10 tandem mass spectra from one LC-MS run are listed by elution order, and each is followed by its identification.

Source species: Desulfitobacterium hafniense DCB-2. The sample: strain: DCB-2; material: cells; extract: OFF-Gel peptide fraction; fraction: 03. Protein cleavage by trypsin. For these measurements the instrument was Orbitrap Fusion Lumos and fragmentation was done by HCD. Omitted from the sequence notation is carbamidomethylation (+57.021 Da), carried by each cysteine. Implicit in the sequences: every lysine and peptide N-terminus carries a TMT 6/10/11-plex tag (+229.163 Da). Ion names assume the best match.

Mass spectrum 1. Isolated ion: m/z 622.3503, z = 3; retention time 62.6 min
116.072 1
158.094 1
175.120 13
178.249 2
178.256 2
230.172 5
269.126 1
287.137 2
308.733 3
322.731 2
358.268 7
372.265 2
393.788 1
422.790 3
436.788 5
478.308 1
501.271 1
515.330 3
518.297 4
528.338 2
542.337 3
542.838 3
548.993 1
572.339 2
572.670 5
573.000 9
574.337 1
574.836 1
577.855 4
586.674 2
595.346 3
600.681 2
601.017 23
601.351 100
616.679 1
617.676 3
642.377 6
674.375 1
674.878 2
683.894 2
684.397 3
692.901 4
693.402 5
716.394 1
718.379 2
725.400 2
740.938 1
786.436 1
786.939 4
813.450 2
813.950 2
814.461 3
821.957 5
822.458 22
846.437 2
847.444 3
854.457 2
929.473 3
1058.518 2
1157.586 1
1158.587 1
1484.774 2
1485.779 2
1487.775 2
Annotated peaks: y1-NH3 at 158.09, y1 at 175.12, intact tag at 230.17, y2-NH3 at 287.14, b2++ at 322.73, b3++ at 372.27, b4++ at 436.79, y4-NH3 at 501.27, y4 at 518.30, b6++ at 574.34, b6++ isotope at 574.84, precursor-CH4SO+++ at 601.02, precursor-NH3+++ at 616.68, b8++ at 674.38, b8++ isotope at 674.88, b9-NH3++ at 716.39, y6 at 718.38, y7 at 846.44, y8-CH4SO at 929.47, y9-CH4SO at 1058.52, y10-CH4SO at 1157.59, y10-CH4SO isotope at 1158.59
Possible peptides:
* GKVEM(+15.99)QAETLER: 90%

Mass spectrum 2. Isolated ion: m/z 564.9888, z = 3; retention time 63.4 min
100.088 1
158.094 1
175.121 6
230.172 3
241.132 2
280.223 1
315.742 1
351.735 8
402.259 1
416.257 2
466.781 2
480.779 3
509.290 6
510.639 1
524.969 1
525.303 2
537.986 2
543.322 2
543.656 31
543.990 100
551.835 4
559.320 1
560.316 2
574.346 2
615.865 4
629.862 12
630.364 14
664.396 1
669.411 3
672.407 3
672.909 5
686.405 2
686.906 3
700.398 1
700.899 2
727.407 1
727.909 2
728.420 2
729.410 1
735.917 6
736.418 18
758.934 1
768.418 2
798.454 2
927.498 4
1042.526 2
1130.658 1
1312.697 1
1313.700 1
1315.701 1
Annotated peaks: y1-NH3 at 158.09, y1 at 175.12, intact tag at 230.17, b2++ at 351.74, b3++ at 416.26, b4++ at 480.78, b5++ at 509.29, precursor-CH4SO+++ at 543.66, precursor-NH3+++ at 559.32, b7++ at 629.86, b7++ isotope at 630.36, y6-CH4SO at 669.41, b8++ at 686.41, y7-CH4SO at 798.45, y8-CH4SO at 927.50, y9-CH4SO at 1042.53, b6 at 1130.66
Possible peptides:
* KDEEGLQIM(+15.99)R: 90%

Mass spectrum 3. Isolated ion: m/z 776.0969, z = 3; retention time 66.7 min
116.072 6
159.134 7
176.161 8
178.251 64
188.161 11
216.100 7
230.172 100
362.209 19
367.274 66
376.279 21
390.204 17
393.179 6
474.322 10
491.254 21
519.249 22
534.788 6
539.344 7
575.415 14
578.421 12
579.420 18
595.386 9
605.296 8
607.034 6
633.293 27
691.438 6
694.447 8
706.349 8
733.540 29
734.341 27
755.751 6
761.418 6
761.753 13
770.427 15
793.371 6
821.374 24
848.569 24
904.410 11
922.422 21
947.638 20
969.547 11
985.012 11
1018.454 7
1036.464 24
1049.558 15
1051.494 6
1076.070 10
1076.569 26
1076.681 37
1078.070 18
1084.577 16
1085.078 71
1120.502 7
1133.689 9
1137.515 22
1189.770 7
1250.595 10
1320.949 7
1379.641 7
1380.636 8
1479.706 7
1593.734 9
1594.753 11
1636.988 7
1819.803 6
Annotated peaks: internal NT at 216.10, intact tag at 230.17, a1 at 362.21, y2++ at 367.27, y1 at 376.28, b1 at 390.20, y4++ at 474.32, a2 at 491.25, b2 at 519.25, y6++ at 595.39, a3 at 605.30, b3 at 633.29, a4 at 706.35, y2 at 733.54, b4 at 734.34, precursor-NH3+++ at 770.43, b5 at 821.37, y3 at 848.57, b6-H2O at 904.41, b6 at 922.42, y4 at 947.64, b7-H2O at 1018.45, b7 at 1036.46, y5 at 1076.68, b8 at 1137.52, y6 at 1189.77, b9 at 1250.60, b10 at 1379.64, b10 isotope at 1380.64, b12 at 1593.73
Possible peptides:
* CENTSTNTIEVDKK: 99%

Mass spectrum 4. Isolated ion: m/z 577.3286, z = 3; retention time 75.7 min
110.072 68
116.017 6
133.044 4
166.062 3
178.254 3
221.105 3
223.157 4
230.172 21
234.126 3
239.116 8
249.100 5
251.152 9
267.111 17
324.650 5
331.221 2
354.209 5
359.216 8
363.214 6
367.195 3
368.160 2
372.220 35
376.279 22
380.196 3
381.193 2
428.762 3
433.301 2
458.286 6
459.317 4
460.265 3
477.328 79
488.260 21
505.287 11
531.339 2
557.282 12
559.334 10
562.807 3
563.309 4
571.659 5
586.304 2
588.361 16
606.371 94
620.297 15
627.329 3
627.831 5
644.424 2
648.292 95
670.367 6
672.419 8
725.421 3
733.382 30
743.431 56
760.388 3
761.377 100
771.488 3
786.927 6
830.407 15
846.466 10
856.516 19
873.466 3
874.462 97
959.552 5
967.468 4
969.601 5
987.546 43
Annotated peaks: imm H at 110.07, imm C(cam) at 133.04, internal LH-CO at 223.16, intact tag at 230.17, internal HE-CO at 239.12, internal HE-H2O at 249.10, internal LH at 251.15, internal HE at 267.11, a1 at 331.22, b1 at 359.22, y4-H2O++ at 363.21, internal HET at 368.16, y4++ at 372.22, y1 at 376.28, internal LHE at 380.20, y5++ at 428.76, y2-H2O at 459.32, a2 at 460.27, y2 at 477.33, b2 at 488.26, b7++ at 562.81, b7++ isotope at 563.31, y3-H2O at 588.36, y3 at 606.37, a3 at 620.30, b8++ at 627.33, b3 at 648.29, y4-H2O at 725.42, a4 at 733.38, y4 at 743.43, b4 at 761.38, a5 at 846.47, y5 at 856.52, b5 at 874.46, a6 at 959.55, y6 at 969.60, b6 at 987.55
Possible peptides:
* EECILLHETK: 99%

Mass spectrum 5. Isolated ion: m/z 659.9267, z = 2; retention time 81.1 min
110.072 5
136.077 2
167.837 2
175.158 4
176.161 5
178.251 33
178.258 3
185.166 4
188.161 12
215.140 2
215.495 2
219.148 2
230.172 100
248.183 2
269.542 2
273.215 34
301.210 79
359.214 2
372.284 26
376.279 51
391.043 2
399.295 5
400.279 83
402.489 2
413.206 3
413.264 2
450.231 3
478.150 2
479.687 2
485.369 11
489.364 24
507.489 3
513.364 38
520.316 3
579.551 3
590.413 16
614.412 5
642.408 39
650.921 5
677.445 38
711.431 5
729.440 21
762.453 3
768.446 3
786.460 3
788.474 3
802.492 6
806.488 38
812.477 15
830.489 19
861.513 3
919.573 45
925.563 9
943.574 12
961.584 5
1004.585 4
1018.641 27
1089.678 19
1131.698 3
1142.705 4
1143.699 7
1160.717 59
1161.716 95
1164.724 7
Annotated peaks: internal TL at 215.14, intact tag at 230.17, a1 at 273.22, b1 at 301.21, a2 at 372.28, y1 at 376.28, b2 at 400.28, a3 at 485.37, y2 at 489.36, b3 at 513.36, y3 at 590.41, a4 at 614.41, b4 at 642.41, precursor-H2O++ at 650.92, y4 at 677.45, b5-H2O at 711.43, b5 at 729.44, y5-H2O at 788.47, a6 at 802.49, y5 at 806.49, b6-H2O at 812.48, b6 at 830.49, y6 at 919.57, b7-H2O at 925.56, b7 at 943.57, y7 at 1018.64
Possible peptides:
* AVIESTLK: 99%

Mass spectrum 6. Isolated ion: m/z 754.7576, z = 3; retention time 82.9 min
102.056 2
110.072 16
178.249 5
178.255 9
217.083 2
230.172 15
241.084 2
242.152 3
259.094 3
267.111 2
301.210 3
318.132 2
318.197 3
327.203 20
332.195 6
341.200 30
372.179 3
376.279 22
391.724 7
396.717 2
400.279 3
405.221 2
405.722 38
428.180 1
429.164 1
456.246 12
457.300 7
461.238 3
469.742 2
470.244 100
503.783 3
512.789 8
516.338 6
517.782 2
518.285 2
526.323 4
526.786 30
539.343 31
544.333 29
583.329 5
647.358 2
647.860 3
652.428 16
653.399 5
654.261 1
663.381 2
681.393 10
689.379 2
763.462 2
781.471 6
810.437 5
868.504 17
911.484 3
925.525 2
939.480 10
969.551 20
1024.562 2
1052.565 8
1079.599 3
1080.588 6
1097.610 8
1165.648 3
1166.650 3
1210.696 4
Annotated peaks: imm E at 102.06, imm H at 110.07, internal SE at 217.08, intact tag at 230.17, internal EE-H2O at 241.08, internal LQ at 242.15, internal EE at 259.09, internal HE at 267.11, b1 at 301.21, internal TSE at 318.13, b5-H2O++ at 332.20, b5++ at 341.20, internal EEL at 372.18, y1 at 376.28, b6-H2O++ at 396.72, b2 at 400.28, b6++ at 405.72, b3 at 457.30, b7-H2O++ at 461.24, b7++ at 470.24, a4 at 516.34, b8-H2O++ at 517.78, b4-H2O at 526.32, b8++ at 526.79, y2 at 539.34, b4 at 544.33, b9++ at 583.33, b10++ at 647.36, b10++ isotope at 647.86, y3 at 652.43, a5 at 653.40, b5-H2O at 663.38, b5 at 681.39, y4-H2O at 763.46, y4 at 781.47, b6 at 810.44, y5 at 868.50, a7 at 911.48, b7 at 939.48, y6 at 969.55, b8 at 1052.57, y7-H2O at 1079.60, y7-NH3 at 1080.59, y7 at 1097.61, b9 at 1165.65, b9 isotope at 1166.65, y8 at 1210.70
Possible peptides:
* AVGSHEELLQTSEIYK: 99%

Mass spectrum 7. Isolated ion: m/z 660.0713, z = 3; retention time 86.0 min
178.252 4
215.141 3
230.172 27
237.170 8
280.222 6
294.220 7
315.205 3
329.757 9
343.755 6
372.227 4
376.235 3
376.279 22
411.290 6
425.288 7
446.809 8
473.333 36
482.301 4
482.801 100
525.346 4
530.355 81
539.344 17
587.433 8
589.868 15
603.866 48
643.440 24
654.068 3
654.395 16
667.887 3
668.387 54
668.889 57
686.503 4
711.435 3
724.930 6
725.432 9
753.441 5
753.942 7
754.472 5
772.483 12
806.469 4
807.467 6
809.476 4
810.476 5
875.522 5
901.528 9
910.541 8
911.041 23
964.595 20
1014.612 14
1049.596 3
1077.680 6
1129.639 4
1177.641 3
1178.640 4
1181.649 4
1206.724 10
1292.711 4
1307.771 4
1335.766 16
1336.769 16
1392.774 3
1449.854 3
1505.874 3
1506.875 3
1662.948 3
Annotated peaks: intact tag at 230.17, y2++ at 237.17, b1++ at 294.22, b2++ at 343.76, y1 at 376.28, b3++ at 425.29, y2 at 473.33, b4++ at 482.80, y3 at 530.36, b5++ at 539.34, b1 at 587.43, b6++ at 603.87, y4 at 643.44, precursor-H2O+++ at 654.07, precursor-NH3+++ at 654.40, b7++ at 668.39, b7++ isotope at 668.89, b2 at 686.50, b8++ at 724.93, b8++ isotope at 725.43, b9++ at 753.44, b9++ isotope at 753.94, y5-H2O at 754.47, y5 at 772.48, y6 at 901.53, b4 at 964.60, y7 at 1014.61, b5 at 1077.68, y8 at 1129.64, b6 at 1206.72, y9 at 1292.71, a7 at 1307.77, b7 at 1335.77, b7 isotope at 1336.77, b9 at 1505.87, b9 isotope at 1506.88
Possible peptides:
* KVYDLEEIGPK: 99%

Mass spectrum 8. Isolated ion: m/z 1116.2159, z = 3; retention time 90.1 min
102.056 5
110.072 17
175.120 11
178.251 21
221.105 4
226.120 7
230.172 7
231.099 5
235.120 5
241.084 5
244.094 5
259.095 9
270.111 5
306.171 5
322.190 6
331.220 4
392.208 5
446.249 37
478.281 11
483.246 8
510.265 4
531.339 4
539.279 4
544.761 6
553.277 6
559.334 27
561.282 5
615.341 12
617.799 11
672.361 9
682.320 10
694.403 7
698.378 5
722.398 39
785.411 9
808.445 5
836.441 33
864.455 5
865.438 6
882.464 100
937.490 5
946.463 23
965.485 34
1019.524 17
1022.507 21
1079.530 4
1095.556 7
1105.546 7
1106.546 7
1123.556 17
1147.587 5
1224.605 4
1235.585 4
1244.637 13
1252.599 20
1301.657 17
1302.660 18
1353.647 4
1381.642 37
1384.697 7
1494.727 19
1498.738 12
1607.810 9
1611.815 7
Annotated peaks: imm E at 102.06, imm H at 110.07, y1 at 175.12, internal PQ at 226.12, intact tag at 230.17, internal TE at 231.10, internal HP at 235.12, internal EE-H2O at 241.08, internal NE at 244.09, internal EE at 259.10, y2 at 322.19, b1 at 331.22, b2 at 446.25, y4 at 478.28, a3 at 531.34, b3 at 559.33, y5 at 615.34, a4 at 694.40, y6-CH4SO at 698.38, b4 at 722.40, y7-CH4SO at 785.41, a5 at 808.45, b5 at 836.44, y8-CH4SO at 882.46, a6 at 937.49, y8 at 946.46, b6 at 965.49, y9-CH4SO at 1019.52, b7 at 1022.51, a8 at 1095.56, b8-H2O at 1105.55, b8-H2O isotope at 1106.55, b8 at 1123.56, y10-CH4SO at 1147.59, a9 at 1224.61, y11-CH4SO at 1244.64, b9 at 1252.60, y12-CH4SO at 1301.66, y12-CH4SO isotope at 1302.66, a10 at 1353.65, b10 at 1381.64, b11 at 1494.73, b12 at 1607.81
Possible peptides:
* TDLYNEGTEELLLNM(+15.99)GPQHPSM(+15.99)HGVFR: 99%

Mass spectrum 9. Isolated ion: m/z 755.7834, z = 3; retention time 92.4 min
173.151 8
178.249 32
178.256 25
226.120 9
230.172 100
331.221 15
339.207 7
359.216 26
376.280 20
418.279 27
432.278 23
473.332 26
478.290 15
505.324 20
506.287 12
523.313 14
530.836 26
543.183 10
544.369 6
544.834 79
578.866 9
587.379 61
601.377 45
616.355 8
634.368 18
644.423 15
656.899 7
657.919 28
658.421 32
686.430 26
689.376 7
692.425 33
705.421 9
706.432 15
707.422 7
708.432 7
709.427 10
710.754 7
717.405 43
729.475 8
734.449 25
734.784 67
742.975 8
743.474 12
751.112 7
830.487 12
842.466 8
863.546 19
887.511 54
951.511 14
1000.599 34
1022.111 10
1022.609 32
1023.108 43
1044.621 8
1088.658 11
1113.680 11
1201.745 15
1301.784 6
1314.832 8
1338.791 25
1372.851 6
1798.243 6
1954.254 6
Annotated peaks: intact tag at 230.17, a1 at 331.22, internal PQI at 339.21, b1 at 359.22, y1 at 376.28, b3++ at 432.28, a2 at 478.29, y2 at 505.32, b2 at 506.29, b5++ at 544.83, b6++ at 601.38, y3-H2O at 616.36, y3 at 634.37, b7++ at 657.92, b7++ isotope at 658.42, b8++ at 686.43, y4-CH4SO at 717.41, precursor-CH4SO+++ at 734.45, b9++ at 742.98, b9++ isotope at 743.47, y5-CH4SO at 830.49, b3 at 863.55, y6-CH4SO at 887.51, y6 at 951.51, y7-CH4SO at 1000.60, b5 at 1088.66, y8-CH4SO at 1113.68, b6 at 1201.75, b7 at 1314.83, y10-CH4SO at 1338.79
Possible peptides:
* EFKPQIIGLM(+15.99)EEK: 99%

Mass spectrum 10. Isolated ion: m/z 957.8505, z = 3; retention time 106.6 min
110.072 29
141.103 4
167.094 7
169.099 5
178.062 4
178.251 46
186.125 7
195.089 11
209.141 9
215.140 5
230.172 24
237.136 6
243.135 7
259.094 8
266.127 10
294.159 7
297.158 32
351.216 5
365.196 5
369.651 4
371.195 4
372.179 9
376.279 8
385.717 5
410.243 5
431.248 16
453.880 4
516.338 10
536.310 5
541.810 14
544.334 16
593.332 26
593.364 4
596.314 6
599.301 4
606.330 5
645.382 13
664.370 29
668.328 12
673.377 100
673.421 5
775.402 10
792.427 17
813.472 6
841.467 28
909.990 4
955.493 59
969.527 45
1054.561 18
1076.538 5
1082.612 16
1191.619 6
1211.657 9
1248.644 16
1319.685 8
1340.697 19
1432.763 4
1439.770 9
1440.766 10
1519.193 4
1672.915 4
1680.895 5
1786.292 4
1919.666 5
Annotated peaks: imm H at 110.07, internal PA-CO at 141.10, internal GH-CO at 167.09, internal PA at 169.10, internal GH at 195.09, internal HV-CO at 209.14, internal LE-CO at 215.14, intact tag at 230.17, internal HV at 237.14, internal LE at 243.14, internal EE at 259.09, internal AGH at 266.13, internal GHV at 294.16, internal PAQ at 297.16, internal AGHV at 365.20, internal QIE at 371.20, internal IEE at 372.18, y1 at 376.28, internal PAQI at 410.24, b2 at 431.25, a3 at 516.34, y2 at 536.31, b3 at 544.33, y3 at 593.33, y8++ at 596.31, a4 at 645.38, y4 at 664.37, internal PAQIEE at 668.33, b4 at 673.38, y5-NH3 at 775.40, y5 at 792.43, a6 at 813.47, b6 at 841.47, y6 at 955.49, b7 at 969.53, y7 at 1054.56, b8 at 1082.61, y8 at 1191.62, b9 at 1211.66, y9 at 1248.64, y10 at 1319.69, b10 at 1340.70, y11 at 1432.76, b11 at 1439.77, b11 isotope at 1440.77
Possible peptides:
* SNLEPAQIEEVIAGHVYQAGCK: 99%